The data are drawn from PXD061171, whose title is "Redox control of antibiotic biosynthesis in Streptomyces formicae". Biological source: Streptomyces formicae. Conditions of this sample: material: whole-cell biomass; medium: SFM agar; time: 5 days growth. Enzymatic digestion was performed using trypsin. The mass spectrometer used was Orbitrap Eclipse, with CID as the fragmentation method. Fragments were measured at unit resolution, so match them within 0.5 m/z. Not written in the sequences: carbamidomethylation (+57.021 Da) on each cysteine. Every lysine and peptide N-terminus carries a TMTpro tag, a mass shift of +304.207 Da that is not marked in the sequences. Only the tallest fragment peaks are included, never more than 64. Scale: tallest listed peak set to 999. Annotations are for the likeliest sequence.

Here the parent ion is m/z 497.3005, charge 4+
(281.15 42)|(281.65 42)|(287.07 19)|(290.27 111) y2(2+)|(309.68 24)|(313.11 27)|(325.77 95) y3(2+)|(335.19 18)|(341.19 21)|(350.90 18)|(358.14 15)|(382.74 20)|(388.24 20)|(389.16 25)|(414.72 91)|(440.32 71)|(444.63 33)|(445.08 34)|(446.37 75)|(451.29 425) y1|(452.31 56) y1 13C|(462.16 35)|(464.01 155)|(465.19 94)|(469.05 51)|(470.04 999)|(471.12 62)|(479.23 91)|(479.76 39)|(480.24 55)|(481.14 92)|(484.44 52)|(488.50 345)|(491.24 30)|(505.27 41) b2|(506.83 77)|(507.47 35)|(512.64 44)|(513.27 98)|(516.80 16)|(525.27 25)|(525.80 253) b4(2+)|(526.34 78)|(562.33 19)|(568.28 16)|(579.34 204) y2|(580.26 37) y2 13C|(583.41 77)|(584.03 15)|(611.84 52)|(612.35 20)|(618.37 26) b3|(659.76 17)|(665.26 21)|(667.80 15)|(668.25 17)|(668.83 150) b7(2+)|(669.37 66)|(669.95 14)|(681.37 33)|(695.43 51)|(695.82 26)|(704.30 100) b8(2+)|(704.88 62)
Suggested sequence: EAIKDGNAQK
Match confidence: almost certain, 99%
Molecular formula: C68[13C]21H151N17[15N]6O26
Intensity explained: 29%
Cleavages seen: 6 of 9